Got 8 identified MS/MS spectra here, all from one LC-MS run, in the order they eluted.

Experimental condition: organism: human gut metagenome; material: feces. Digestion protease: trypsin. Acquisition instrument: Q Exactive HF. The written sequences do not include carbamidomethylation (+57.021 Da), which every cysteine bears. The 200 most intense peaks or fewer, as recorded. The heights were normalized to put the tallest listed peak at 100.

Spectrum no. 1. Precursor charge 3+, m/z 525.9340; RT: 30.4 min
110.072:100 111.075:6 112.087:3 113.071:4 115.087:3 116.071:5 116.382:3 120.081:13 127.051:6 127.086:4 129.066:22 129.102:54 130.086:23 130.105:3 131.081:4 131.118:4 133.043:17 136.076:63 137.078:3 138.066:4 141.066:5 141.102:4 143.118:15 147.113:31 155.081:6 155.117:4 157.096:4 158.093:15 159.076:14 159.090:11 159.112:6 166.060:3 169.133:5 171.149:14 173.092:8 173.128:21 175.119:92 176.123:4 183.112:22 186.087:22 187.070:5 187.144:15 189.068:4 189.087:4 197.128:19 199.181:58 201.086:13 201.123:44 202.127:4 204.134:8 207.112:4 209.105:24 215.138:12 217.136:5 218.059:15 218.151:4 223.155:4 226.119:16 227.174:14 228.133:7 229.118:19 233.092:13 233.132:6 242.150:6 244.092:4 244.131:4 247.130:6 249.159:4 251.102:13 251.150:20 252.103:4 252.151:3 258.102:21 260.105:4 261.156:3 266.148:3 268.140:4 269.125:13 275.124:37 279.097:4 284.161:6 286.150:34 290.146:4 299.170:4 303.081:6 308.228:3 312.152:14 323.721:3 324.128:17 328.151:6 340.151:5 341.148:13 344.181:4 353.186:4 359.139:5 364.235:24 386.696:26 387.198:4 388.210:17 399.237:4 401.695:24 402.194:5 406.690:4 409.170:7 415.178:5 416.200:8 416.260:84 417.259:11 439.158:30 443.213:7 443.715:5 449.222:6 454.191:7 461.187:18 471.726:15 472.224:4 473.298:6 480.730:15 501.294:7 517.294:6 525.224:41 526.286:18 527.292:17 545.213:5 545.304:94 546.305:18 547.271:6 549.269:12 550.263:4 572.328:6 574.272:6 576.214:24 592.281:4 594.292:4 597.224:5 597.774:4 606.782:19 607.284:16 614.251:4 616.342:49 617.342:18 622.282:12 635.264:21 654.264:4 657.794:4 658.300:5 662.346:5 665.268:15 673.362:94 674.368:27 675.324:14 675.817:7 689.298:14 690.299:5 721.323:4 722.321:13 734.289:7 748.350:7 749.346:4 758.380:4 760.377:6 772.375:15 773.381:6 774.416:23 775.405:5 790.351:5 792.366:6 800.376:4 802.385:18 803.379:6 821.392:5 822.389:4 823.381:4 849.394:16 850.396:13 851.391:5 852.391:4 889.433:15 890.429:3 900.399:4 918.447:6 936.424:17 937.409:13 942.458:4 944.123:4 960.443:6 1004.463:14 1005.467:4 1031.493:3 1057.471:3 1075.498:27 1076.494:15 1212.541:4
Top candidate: ILHHADDTGAEIQR, probability 99%
What each peak is:
- H immonium, 110.072
- H immonium M+1, 111.075
- R-NH3 immonium, 112.087
- internal GA, 129.066
- internal TG-CO, 131.081
- internal TG-H2O, 141.066
- y(1)-NH3, 158.093
- internal TG, 159.076
- internal AE-CO, 173.092
- y(1), 175.119
- y(1) M+1, 176.123
- internal AD, 187.070
- a(2), 199.181
- internal AE, 201.086
- internal HA, 209.105
- b(2), 227.174
- b(4)-H2O++, 242.150
- internal HH-CO, 247.130
- b(4)++, 251.150
- internal HH, 275.124
- y(2)-NH3, 286.150
- internal HAD, 324.128
- b(6)++, 344.181
- b(3), 364.235
- internal LHH, 388.210
- y(3)-NH3, 399.237
- b(7)++, 401.695
- b(7)++ M+1, 402.194
- y(3), 416.260
- y(3) M+1, 417.259
- internal HADD, 439.158
- b(8)-H2O++, 443.213
- b(8)-H2O++ M+1, 443.715
- internal HHAD, 461.187
- b(9)-H2O++, 471.726
- b(9)-H2O++ M+1, 472.224
- a(4), 473.298
- b(9)++, 480.730
- b(4), 501.294
- y(4)-H2O, 527.292
- y(4), 545.304
- y(4) M+1, 546.305
- b(5), 572.328
- y(11)-H2O++, 597.774
- y(11)++, 606.782
- y(11)++ M+1, 607.284
- y(5), 616.342
- y(5) M+1, 617.342
- y(6), 673.362
- y(6) M+1, 674.368
- y(7), 774.416
- b(7), 802.385
- y(8), 889.433
- y(8) M+1, 890.429
- b(9), 960.443
- y(9), 1004.463
- y(9) M+1, 1005.467
- b(10), 1031.493
- y(10), 1075.498
- y(10) M+1, 1076.494
- y(11), 1212.541

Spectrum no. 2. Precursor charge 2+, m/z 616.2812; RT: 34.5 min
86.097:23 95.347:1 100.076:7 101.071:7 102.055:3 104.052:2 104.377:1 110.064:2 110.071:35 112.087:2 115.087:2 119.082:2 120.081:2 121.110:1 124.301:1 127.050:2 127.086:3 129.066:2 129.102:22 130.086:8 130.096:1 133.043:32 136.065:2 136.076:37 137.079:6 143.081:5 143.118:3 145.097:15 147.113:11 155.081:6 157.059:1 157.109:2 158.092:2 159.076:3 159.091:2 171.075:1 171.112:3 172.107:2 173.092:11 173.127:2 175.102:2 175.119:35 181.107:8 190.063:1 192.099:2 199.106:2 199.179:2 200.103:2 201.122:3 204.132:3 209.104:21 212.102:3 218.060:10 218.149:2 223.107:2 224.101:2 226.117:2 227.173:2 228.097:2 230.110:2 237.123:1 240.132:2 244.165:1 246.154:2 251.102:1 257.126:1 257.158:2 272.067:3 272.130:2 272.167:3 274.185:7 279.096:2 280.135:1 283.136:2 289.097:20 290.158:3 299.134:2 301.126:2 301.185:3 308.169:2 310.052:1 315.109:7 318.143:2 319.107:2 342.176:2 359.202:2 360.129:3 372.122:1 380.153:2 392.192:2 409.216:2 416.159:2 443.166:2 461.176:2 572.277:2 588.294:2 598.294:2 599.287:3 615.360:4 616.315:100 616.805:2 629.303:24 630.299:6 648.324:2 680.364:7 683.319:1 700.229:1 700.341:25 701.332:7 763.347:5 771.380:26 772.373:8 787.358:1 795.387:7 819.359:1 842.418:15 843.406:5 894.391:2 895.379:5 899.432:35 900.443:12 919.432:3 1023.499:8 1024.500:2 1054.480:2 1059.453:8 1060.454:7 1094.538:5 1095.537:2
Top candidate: ATCGAAAGYYAR, probability 99%
What each peak is:
- R-NH3 immonium, 112.087
- C(cam) immonium, 133.043
- Y immonium, 136.076
- Y immonium M+1, 137.079
- a(2), 145.097
- b(2)-H2O, 155.081
- y(1)-H2O, 157.109
- y(1)-NH3, 158.092
- b(2), 173.092
- y(1), 175.119
- internal GAA, 200.103
- y(2), 246.154
- internal CGA, 289.097
- b(3)-H2O, 315.109
- internal TCG, 319.107
- y(3)-NH3, 392.192
- y(3), 409.216
- b(5)-H2O, 443.166
- b(5), 461.176
- y(4), 572.277
- y(5), 629.303
- y(6)-NH3, 683.319
- y(6), 700.341
- y(7), 771.380
- y(8), 842.418
- y(9), 899.432
- y(9) M+1, 900.443
- y(10), 1059.453
- y(10) M+1, 1060.454

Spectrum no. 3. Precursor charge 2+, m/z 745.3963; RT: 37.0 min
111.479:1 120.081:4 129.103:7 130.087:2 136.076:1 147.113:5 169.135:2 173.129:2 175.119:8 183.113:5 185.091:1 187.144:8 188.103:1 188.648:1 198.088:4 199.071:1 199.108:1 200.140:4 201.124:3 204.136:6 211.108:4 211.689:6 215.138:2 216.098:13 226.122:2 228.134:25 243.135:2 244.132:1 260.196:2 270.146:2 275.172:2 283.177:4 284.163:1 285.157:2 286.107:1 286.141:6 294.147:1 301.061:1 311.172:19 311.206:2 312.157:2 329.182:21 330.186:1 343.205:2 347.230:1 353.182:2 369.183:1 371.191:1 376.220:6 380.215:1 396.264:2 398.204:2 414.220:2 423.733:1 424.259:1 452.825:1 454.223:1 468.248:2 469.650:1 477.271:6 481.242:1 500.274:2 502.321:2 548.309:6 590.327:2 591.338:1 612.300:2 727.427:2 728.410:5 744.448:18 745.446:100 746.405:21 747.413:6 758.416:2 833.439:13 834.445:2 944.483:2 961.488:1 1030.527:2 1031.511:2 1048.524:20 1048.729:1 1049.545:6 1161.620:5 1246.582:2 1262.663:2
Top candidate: INTISQSPTATTAGK, probability 99%
What each peak is:
- y(1)-H2O, 129.103
- y(1)-NH3, 130.087
- y(1), 147.113
- internal IS-CO, 173.129
- internal IS-H2O, 183.113
- internal SP, 185.091
- internal TI-CO, 187.144
- internal NT-CO, 188.103
- internal NT-H2O, 198.088
- internal PT, 199.108
- a(2), 200.140
- internal IS, 201.124
- y(2), 204.136
- b(2)-NH3, 211.108
- internal TI, 215.138
- internal NT, 216.098
- b(2), 228.134
- internal PTA, 270.146
- y(3), 275.172
- internal SPT, 286.141
- b(3)-H2O, 311.172
- b(3)-NH3, 312.157
- b(3), 329.182
- b(3) M+1, 330.186
- internal PTAT, 371.191
- y(4), 376.220
- b(4)-H2O, 424.259
- y(5), 477.271
- y(10)++, 481.242
- y(6), 548.309
- y(8)-H2O, 728.410
- y(9), 833.439
- y(9) M+1, 834.445
- y(10)-NH3, 944.483
- y(10), 961.488
- y(11)-H2O, 1030.527
- y(11)-NH3, 1031.511
- y(11), 1048.524
- y(12), 1161.620
- y(13), 1262.663

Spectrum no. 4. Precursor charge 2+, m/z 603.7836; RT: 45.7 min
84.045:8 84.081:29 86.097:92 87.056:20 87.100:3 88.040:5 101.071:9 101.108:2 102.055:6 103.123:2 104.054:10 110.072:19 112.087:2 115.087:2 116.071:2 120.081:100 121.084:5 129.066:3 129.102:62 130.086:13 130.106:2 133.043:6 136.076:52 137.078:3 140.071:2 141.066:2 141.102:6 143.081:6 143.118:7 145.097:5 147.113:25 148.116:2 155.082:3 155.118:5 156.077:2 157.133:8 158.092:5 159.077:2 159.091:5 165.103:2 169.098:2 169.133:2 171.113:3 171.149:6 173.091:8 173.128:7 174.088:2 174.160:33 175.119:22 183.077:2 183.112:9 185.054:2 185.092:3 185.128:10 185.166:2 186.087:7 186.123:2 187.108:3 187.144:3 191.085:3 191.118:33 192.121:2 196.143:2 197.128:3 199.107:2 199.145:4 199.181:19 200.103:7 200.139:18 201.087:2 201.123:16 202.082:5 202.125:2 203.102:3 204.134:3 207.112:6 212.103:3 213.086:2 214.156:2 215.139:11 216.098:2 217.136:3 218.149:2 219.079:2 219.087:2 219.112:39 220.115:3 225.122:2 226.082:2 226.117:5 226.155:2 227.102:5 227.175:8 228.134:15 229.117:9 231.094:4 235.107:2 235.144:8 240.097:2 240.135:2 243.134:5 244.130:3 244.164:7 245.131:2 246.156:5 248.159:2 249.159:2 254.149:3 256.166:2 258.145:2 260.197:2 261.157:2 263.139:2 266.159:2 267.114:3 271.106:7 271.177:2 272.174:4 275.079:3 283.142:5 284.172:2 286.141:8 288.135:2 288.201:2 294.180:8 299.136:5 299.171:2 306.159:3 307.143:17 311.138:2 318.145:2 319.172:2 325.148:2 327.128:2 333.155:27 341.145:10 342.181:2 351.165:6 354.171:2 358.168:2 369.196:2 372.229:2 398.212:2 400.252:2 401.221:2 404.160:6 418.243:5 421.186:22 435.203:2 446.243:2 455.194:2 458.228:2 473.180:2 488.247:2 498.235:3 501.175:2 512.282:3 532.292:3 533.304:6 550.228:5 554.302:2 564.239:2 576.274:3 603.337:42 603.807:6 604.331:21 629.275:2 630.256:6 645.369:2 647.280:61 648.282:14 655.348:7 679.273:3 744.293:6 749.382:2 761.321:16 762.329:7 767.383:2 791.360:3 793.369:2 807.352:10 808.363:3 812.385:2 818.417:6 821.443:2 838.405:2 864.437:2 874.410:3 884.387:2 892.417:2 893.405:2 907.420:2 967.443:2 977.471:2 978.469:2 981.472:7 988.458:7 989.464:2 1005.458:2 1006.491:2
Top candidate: FANLNPENCK, probability 99%
What each peak is:
- E-H2O immonium, 84.045
- K-NH3 immonium, 84.081
- L/I immonium, 86.097
- N immonium, 87.056
- L/I immonium M+1, 87.100
- K immonium, 101.108
- E immonium, 102.055
- F immonium, 120.081
- F immonium M+1, 121.084
- y(1)-H2O, 129.102
- y(1)-NH3, 130.086
- y(1)-H2O M+1, 130.106
- C(cam) immonium, 133.043
- y(1), 147.113
- y(1) M+1, 148.116
- internal AN-CO, 158.092
- internal AN, 186.087
- a(2), 191.118
- a(2) M+1, 192.121
- internal PE-CO, 199.107
- internal NL-CO, 200.139
- internal NP, 212.103
- b(2), 219.112
- b(2) M+1, 220.115
- internal PE, 227.102
- internal NL, 228.134
- internal NC, 275.079
- internal ANL, 299.171
- y(2), 307.143
- b(3), 333.155
- internal NPE, 341.145
- y(3)-NH3, 404.160
- a(4), 418.243
- y(3), 421.186
- b(4), 446.243
- internal PENC, 501.175
- y(4), 550.228
- y(5)-H2O, 629.275
- y(5)-NH3, 630.256
- y(5), 647.280
- y(5) M+1, 648.282
- y(6)-NH3, 744.293
- y(6), 761.321
- y(6) M+1, 762.329
- y(7), 874.410
- y(8), 988.458
- y(8) M+1, 989.464

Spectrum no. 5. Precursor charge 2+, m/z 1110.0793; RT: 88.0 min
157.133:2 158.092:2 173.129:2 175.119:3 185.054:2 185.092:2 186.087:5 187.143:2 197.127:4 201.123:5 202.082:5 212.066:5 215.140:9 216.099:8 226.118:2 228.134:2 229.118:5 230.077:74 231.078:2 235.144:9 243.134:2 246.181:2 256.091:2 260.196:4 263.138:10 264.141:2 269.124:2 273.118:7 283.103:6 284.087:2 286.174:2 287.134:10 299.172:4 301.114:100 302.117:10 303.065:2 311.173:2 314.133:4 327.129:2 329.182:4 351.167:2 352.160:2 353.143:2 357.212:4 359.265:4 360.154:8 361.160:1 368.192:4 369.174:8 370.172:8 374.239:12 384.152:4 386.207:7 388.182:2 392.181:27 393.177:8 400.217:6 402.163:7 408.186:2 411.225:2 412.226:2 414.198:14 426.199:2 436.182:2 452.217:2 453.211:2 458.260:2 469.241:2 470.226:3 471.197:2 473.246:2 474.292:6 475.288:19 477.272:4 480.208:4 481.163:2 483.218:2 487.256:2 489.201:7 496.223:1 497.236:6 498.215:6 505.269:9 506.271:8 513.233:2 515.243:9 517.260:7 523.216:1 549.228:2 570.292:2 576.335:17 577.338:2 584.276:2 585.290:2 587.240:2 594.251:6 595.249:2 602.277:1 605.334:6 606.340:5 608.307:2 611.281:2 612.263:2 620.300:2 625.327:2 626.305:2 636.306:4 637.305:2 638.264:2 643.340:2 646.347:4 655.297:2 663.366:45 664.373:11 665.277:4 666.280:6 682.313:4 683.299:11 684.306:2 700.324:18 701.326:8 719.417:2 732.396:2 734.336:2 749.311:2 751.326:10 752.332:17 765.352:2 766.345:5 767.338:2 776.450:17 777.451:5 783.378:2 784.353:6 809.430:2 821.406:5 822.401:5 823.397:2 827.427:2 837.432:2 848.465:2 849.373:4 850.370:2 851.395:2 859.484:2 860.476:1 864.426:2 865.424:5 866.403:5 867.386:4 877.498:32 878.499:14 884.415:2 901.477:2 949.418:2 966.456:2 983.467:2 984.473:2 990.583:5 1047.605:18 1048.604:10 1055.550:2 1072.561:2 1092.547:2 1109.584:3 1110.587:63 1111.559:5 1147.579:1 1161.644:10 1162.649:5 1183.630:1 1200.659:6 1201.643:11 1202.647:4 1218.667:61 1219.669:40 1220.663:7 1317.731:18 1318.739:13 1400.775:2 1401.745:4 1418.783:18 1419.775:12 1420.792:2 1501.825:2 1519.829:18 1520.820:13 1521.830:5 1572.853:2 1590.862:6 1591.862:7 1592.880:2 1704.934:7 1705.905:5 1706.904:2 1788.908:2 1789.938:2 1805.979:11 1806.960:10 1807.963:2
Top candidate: DNAITNATTVGNGITLSTTNLK, probability 99%
What each peak is:
- internal NA-CO, 158.092
- internal TV-CO, 173.129
- internal NA, 186.087
- internal IT-CO, 187.143
- internal IT-H2O, 197.127
- internal TV, 201.123
- a(2), 202.082
- b(2)-H2O, 212.066
- internal IT, 215.140
- internal TN, 216.099
- internal NL, 228.134
- b(2), 230.077
- b(2) M+1, 231.078
- y(2), 260.196
- internal TNA-H2O, 269.124
- a(3), 273.118
- b(3)-H2O, 283.103
- b(3)-NH3, 284.087
- internal AIT, 286.174
- internal TNA, 287.134
- internal NAI, 299.172
- b(3), 301.114
- b(3) M+1, 302.117
- internal ITN-H2O, 311.173
- internal ITN, 329.182
- y(3)-NH3, 357.212
- y(3), 374.239
- internal TNAT, 388.182
- internal NAIT, 400.217
- b(4), 414.198
- y(4)-NH3, 458.260
- y(4), 475.288
- b(5)-H2O, 497.236
- b(5)-NH3, 498.215
- b(5), 515.243
- y(5), 576.335
- y(5) M+1, 577.338
- b(6)-H2O, 611.281
- b(6)-NH3, 612.263
- y(6), 663.366
- y(6) M+1, 664.373
- b(7)-H2O, 682.313
- b(7)-NH3, 683.299
- b(7)-NH3 M+1, 684.306
- b(7), 700.324
- b(7) M+1, 701.326
- y(7), 776.450
- y(7) M+1, 777.451
- b(8)-NH3, 784.353
- y(8)-H2O, 859.484
- y(8)-NH3, 860.476
- y(8), 877.498
- y(8) M+1, 878.499
- b(9)-H2O, 884.415
- y(9), 990.583
- y(10), 1047.605
- y(10) M+1, 1048.604
- y(11), 1161.644
- y(11) M+1, 1162.649
- y(12)-H2O, 1200.659
- y(12)-NH3, 1201.643
- y(12)-NH3 M+1, 1202.647
- y(12), 1218.667
- y(12) M+1, 1219.669
- y(12) M+2, 1220.663
- y(13), 1317.731
- y(13) M+1, 1318.739
- y(14)-H2O, 1400.775
- y(14)-NH3, 1401.745
- y(14), 1418.783
- y(14) M+1, 1419.775
- y(15)-H2O, 1501.825
- y(15), 1519.829
- y(15) M+1, 1520.820
- y(15) M+2, 1521.830
- y(16)-H2O, 1572.853
- y(16), 1590.862
- y(16) M+1, 1591.862

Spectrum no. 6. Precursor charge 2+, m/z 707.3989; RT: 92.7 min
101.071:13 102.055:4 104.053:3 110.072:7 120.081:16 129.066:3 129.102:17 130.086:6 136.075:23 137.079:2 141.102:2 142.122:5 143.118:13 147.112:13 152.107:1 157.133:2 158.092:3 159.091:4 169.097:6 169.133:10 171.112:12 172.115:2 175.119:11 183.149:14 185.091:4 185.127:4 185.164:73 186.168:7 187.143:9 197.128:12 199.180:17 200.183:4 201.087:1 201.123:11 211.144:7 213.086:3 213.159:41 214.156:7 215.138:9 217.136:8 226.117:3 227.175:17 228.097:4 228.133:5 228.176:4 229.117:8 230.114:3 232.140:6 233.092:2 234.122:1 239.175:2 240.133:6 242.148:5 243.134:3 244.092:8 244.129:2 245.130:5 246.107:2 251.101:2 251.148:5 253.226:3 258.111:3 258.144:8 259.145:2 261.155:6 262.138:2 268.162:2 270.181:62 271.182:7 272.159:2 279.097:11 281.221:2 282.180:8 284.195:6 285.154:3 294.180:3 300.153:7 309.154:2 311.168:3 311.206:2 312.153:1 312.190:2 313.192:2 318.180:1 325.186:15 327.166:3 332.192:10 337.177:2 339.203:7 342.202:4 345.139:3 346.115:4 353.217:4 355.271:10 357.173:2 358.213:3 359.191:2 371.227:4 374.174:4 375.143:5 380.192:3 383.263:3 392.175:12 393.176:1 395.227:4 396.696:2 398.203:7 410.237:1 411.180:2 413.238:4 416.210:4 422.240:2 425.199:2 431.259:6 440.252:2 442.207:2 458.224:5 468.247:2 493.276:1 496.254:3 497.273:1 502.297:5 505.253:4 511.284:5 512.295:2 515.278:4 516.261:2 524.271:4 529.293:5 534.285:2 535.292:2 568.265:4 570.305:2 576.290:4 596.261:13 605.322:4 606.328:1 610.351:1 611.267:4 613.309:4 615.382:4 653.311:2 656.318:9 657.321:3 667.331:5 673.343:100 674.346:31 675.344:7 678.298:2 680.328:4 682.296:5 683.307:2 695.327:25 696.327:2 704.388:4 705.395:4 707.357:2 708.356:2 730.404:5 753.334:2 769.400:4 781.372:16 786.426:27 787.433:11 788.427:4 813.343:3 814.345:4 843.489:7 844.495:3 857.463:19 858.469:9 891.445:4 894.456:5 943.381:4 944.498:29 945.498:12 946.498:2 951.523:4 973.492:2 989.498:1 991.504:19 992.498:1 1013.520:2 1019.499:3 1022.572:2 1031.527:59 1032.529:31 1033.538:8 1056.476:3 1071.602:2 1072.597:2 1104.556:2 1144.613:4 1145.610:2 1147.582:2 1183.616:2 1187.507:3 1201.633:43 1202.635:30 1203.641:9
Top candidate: VIGLSSALPAICGR, probability 99%
What each peak is:
- internal PA-CO, 141.102
- internal IG-CO, 143.118
- internal AL-CO, 157.133
- y(1)-NH3, 158.092
- internal PA, 169.097
- internal IG, 171.112
- internal IG M+1, 172.115
- y(1), 175.119
- internal LP-CO, 183.149
- internal AL, 185.127
- a(2), 185.164
- a(2) M+1, 186.168
- internal LS, 201.123
- internal LP, 211.144
- b(2), 213.159
- internal SSA-H2O, 228.097
- y(2), 232.140
- internal GLS-H2O, 240.133
- internal SSA, 246.107
- internal GLS, 258.144
- internal GLS M+1, 259.145
- b(3), 270.181
- b(3) M+1, 271.182
- internal SAL, 272.159
- internal ALP, 282.180
- internal IGL, 284.195
- internal ALPA, 353.217
- a(4), 355.271
- internal LSSA, 359.191
- internal IGLS, 371.227
- y(3)-NH3, 375.143
- b(4), 383.263
- internal PAIC, 442.207
- y(4), 505.253
- y(5), 576.290
- b(7)-H2O, 610.351
- y(6)-NH3, 656.318
- y(6)-NH3 M+1, 657.321
- y(6), 673.343
- y(6) M+1, 674.346
- y(6) M+2, 675.344
- y(7)-NH3, 769.400
- y(7), 786.426
- y(7) M+1, 787.433
- y(8), 857.463
- y(8) M+1, 858.469
- y(9), 944.498
- y(9) M+1, 945.498
- y(9) M+2, 946.498
- y(10)-H2O, 1013.520
- y(10), 1031.527
- y(10) M+1, 1032.529
- y(10) M+2, 1033.538
- y(11), 1144.613
- y(11) M+1, 1145.610
- y(12)-H2O, 1183.616
- y(12), 1201.633
- y(12) M+1, 1202.635
- y(12) M+2, 1203.641

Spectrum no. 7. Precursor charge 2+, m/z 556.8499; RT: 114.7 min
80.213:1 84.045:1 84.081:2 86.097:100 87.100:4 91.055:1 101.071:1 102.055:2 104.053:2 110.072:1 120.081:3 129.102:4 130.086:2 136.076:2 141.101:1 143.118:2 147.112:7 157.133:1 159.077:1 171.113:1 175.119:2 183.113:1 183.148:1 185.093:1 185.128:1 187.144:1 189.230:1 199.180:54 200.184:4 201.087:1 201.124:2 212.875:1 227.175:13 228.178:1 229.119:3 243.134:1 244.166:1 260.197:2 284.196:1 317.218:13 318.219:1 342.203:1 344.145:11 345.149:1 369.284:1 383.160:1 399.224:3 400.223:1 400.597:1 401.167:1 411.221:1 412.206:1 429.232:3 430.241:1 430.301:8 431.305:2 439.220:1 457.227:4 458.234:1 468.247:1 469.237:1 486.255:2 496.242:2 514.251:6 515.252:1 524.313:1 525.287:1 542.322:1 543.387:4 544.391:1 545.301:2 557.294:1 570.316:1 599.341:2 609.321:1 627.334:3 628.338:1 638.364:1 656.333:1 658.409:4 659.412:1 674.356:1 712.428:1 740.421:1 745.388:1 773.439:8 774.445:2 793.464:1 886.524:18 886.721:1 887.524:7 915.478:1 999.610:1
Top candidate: LILDDILGIK, probability 99%
What each peak is:
- K-NH3 immonium, 84.081
- L/I immonium, 86.097
- L/I immonium M+1, 87.100
- y(1)-H2O, 129.102
- y(1)-NH3, 130.086
- internal LG-CO, 143.118
- y(1), 147.112
- internal LG, 171.113
- a(2), 199.180
- a(2) M+1, 200.184
- internal LD-CO, 201.124
- b(2), 227.175
- b(2) M+1, 228.178
- internal LD, 229.119
- y(2), 260.197
- internal ILG, 284.196
- y(3), 317.218
- y(3) M+1, 318.219
- internal ILD, 342.203
- internal LDD, 344.145
- internal LDD M+1, 345.149
- internal DILG, 399.224
- y(4), 430.301
- y(4) M+1, 431.305
- internal ILDD, 457.227
- internal ILDD M+1, 458.234
- y(5), 543.387
- y(5) M+1, 544.391
- b(5), 570.316
- y(6), 658.409
- y(6) M+1, 659.412
- y(7), 773.439
- y(7) M+1, 774.445
- y(8), 886.524
- y(8) M+1, 887.524
- y(9), 999.610

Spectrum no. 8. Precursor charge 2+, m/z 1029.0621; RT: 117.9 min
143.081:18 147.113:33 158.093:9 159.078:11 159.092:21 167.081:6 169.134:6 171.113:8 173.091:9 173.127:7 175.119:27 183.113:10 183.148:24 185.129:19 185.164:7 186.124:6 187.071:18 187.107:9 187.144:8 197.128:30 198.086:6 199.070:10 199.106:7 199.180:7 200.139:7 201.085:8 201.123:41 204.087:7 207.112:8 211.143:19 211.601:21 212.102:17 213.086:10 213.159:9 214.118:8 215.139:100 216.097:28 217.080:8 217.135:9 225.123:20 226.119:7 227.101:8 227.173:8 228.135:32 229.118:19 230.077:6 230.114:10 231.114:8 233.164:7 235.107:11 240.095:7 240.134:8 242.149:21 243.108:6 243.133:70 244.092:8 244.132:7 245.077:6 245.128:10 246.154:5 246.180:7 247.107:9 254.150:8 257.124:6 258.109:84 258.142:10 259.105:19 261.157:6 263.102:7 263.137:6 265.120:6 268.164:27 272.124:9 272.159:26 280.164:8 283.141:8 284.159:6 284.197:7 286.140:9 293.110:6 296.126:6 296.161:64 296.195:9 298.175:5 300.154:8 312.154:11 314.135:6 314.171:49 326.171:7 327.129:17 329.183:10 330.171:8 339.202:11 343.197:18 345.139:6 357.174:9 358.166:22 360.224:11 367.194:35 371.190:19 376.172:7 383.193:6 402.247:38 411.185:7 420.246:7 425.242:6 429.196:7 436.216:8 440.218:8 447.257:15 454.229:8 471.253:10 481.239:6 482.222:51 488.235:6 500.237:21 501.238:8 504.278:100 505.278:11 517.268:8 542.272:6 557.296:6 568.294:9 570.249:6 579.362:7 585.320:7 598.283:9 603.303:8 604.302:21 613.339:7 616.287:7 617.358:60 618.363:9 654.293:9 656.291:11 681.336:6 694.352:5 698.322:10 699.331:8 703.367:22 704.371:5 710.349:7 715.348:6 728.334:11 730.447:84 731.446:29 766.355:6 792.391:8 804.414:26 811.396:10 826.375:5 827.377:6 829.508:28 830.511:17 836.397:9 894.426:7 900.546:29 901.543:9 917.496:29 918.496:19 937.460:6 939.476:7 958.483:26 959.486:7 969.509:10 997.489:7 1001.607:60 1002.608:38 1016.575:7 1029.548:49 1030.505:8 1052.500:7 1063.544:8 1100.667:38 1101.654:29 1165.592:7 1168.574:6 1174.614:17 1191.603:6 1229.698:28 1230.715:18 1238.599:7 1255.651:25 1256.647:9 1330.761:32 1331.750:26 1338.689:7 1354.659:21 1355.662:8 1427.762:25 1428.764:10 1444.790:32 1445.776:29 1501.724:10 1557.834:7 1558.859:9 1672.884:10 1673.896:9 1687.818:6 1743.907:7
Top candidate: ELAADLNTEVTAVLLGSNVK, probability 99%
What each peak is:
- internal AA, 143.081
- y(1), 147.113
- internal AD-CO, 159.078
- internal AV, 171.113
- internal TA, 173.091
- internal VT-CO, 173.127
- internal VT-H2O, 183.113
- internal LA, 185.129
- internal VL-CO, 185.164
- internal NV-CO, 186.124
- internal AD, 187.071
- internal NT-H2O, 198.086
- internal LL-CO, 199.180
- internal LN-CO, 200.139
- internal VT, 201.123
- internal VL, 213.159
- internal NV, 214.118
- a(2), 215.139
- internal NT, 216.097
- b(2)-H2O, 225.123
- internal LL, 227.173
- internal LN, 228.135
- internal DL, 229.118
- b(2), 243.133
- y(2), 246.180
- internal VTA-H2O, 254.150
- internal AAD, 258.109
- internal GSN, 259.105
- internal VTA, 272.159
- internal AVL, 284.197
- b(3)-H2O, 296.161
- internal ADL, 300.154
- b(3), 314.171
- internal NTE-H2O, 327.129
- internal LNT, 329.183
- y(3)-NH3, 343.197
- internal NTE, 345.139
- y(3), 360.224
- b(4)-H2O, 367.194
- internal LAAD, 371.190
- y(4), 447.257
- b(5)-H2O, 482.222
- b(5), 500.237
- b(5) M+1, 501.238
- y(5), 504.278
- y(5) M+1, 505.278
- y(6), 617.358
- y(6) M+1, 618.363
- y(7), 730.447
- y(7) M+1, 731.446
- b(8)-NH3, 811.396
- y(8), 829.508
- y(8) M+1, 830.511
- y(9), 900.546
- y(9) M+1, 901.543
- y(10), 1001.607
- y(10) M+1, 1002.608
- y(11), 1100.667
- y(12), 1229.698
- y(13), 1330.761
- y(14)-NH3, 1427.762
- y(14)-NH3 M+1, 1428.764
- y(14), 1444.790
- y(16), 1672.884
- y(16) M+1, 1673.896